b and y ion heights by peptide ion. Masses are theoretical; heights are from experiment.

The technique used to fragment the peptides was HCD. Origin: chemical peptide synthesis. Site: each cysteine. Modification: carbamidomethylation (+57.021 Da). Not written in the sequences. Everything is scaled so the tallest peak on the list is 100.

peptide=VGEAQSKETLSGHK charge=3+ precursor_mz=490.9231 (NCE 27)
147.113 1 y1
157.097 7 b2
214.616 1 y4^2
271.158 1 y5^2
284.172 1 y2
286.140 2 b3
321.682 1 y6^2
341.193 1 y3
350.685 1 b7^2
357.177 1 b4
415.206 1 b8^2
428.225 4 y4
450.251 1 y8^2
465.730 1 b9^2
493.767 3 y9^2
522.272 1 b10^2
541.309 3 y5
557.796 3 y10^2
572.267 1 b6
593.315 17 y11^2
642.357 3 y6
657.836 21 y12^2
662.828 1 b13^2
686.347 100 y13^2
700.362 1 b7
771.400 3 y7
829.405 1 b8
899.495 1 y8
930.453 1 b9
986.527 2 y9
1114.585 1 y10

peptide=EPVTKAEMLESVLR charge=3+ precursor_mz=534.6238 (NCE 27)
175.119 17 y1
227.103 4 b2
288.203 15 y2
326.171 2 b3
358.719 3 y6^2
387.271 10 y3
474.303 69 y4
588.326 12 y10^2
603.346 100 y5
638.850 19 y11^2
688.384 10 y12^2
716.430 29 y6
736.911 3 y13^2
847.471 8 y7

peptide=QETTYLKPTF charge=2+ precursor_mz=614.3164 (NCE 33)
166.086 18 y1
258.108 22 b2
267.134 21 y2
359.156 7 b3
364.187 100 y3
384.718 1 y6^2
460.204 1 b4
492.282 45 y4
531.777 3 b9^2
605.366 12 y5
623.267 1 b5
736.351 1 b6
768.429 16 y6
869.477 9 y7
970.524 11 y8
1099.567 2 y9

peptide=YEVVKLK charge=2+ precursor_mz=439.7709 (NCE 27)
147.113 7 y1
260.197 7 y2
293.113 64 b2
293.718 3 y5^2
358.239 2 y6^2
388.292 13 y3
392.182 8 b3
487.360 28 y4
491.250 2 b4
586.429 100 y5
715.471 40 y6
732.429 4 b6

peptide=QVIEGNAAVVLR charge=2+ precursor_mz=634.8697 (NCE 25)
175.119 19 y1
228.134 48 b2
288.203 11 y2
341.218 17 b3
387.271 22 y3
464.764 5 y9^2
470.261 6 b4
486.340 15 y4
521.306 25 y10^2
527.282 2 b5
557.377 25 y5
570.840 1 y11^2
628.414 23 y6
641.325 2 b6
712.362 1 b7
742.457 17 y7
799.478 80 y8
928.521 82 y9
1041.605 100 y10
1140.674 5 y11